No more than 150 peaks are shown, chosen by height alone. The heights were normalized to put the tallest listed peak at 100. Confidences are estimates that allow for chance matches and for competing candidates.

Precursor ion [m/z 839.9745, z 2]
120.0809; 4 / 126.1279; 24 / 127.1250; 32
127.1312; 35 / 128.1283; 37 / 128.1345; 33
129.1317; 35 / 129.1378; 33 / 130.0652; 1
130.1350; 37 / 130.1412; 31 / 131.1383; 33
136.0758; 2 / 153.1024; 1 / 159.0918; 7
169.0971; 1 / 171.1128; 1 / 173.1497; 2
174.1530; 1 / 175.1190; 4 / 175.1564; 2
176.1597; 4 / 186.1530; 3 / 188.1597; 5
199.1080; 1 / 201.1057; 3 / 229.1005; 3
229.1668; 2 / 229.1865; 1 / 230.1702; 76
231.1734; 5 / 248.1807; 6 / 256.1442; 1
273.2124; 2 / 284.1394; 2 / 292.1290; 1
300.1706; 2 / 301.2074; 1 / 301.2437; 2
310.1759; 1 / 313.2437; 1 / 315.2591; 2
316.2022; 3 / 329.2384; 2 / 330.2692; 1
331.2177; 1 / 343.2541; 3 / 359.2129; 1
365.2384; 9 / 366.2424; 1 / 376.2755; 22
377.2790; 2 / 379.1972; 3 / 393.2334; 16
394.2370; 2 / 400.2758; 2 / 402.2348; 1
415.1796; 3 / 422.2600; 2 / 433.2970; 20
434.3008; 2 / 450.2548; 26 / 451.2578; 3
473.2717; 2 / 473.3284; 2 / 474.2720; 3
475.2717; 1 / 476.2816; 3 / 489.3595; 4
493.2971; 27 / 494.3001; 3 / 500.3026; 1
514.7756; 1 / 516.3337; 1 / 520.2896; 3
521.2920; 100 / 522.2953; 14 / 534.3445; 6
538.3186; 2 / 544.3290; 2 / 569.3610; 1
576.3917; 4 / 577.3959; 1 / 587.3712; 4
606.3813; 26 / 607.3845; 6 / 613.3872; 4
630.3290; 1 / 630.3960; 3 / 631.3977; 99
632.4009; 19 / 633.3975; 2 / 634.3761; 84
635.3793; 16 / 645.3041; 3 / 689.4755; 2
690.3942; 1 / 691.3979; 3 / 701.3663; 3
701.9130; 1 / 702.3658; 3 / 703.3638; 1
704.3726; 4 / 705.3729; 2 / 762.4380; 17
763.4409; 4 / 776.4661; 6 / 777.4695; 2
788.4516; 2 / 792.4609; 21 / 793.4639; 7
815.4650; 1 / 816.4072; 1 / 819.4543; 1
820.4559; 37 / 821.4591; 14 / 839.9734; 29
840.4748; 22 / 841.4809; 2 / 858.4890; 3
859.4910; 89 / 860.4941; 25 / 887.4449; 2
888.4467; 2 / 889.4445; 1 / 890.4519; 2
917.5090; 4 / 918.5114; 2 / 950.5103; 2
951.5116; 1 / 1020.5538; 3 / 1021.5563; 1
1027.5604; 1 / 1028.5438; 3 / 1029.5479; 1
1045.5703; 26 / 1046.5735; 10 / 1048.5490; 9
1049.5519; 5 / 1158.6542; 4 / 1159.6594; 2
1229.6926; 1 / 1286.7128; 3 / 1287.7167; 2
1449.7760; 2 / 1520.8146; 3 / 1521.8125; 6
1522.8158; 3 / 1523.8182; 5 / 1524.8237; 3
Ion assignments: 376.2755 y1 +K[TMT6plex], 433.2970 y2 +G, 534.3445 y3 +T, 631.3977 y4 +P, 762.4380 y5 +M, 859.4910 y6 +P, 1045.5703 y7 +W, 1158.6542 y8 +I, 1229.6926 y9 +A, 1286.7128 y10 +G, 393.2334 b1 +[TMT6plex]-Y, 450.2548 b2 +G, 521.2920 b3 +A, 634.3761 b4 +I, 820.4559 b5 +W, 917.5090 b6 +P, 1048.5490 b7 +M, 516.3337 y3-H2O, 613.3872 y4-H2O, 1027.5604 y7-H2O, 1028.5438 y7-NH3, 514.7756 y7-NH3 2+, 365.2384 a1, 422.2600 a2, 493.2971 a3, 606.3813 a4, 792.4609 a5, 1020.5538 a7, 839.9734 precursor 2+, 171.1128 int(PT-CO), 199.1080 int(PT), 201.1057 int(PM-CO), 229.1005 int(PM), 256.1442 int(WP-CO), 284.1394 int(WP), 300.1706 int(IW), 415.1796 int(WPM), 136.0758 Imm-Y, 159.0918 Imm-W, 230.1702 intact tag, 126.1279 tag reporter, 127.1250 tag reporter, 127.1312 tag reporter, 128.1283 tag reporter, 128.1345 tag reporter, 129.1317 tag reporter, 129.1378 tag reporter, 130.1350 tag reporter, 130.1412 tag reporter, 131.1383 tag reporter, 231.1734 intact tag iso1, 366.2424 a1 iso1, 377.2790 y1 iso1, 394.2370 b1 iso1, 434.3008 y2 iso1, 451.2578 b2 iso1, 494.3001 a3 iso1, 522.2953 b3 iso1, 607.3845 a4 iso1, 632.4009 y4 iso1, 635.3793 b4 iso1, 763.4409 y5 iso1, 793.4639 a5 iso1, 821.4591 b5 iso1, 840.4748 precursor 2+ iso1, 860.4941 y6 iso1, 918.5114 b6 iso1, 1021.5563 a7 iso1, 1029.5479 y7-NH3 iso1, 1046.5735 y7 iso1, 1049.5519 b7 iso1, 1159.6594 y8 iso1, 1287.7167 y10 iso1
Top candidate: [TMT6plex]-YGAIWPMPTGK[TMT6plex]
P(correct): 99%
Alternative assignments: none
Mods: a TMT 6/10/11-plex tag on the N-terminus and a TMT 6/10/11-plex tag on K11
Formula: C74[13C]8H125N15[15N]2O18S
Monoisotopic mass: 1677.9318 Da
Error: +1.6 ppm
Matched intensity: 88%
Bonds covered: 10 of 10
Organism: Drosophila melanogaster
Neutral mass: 1677.934 Da
Stretches of unproven order: none

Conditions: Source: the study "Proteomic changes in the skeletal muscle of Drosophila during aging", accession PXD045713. Sample from Drosophila melanogaster. Protease: trypsin. Instrument and fragmentation method: Orbitrap Fusion, HCD.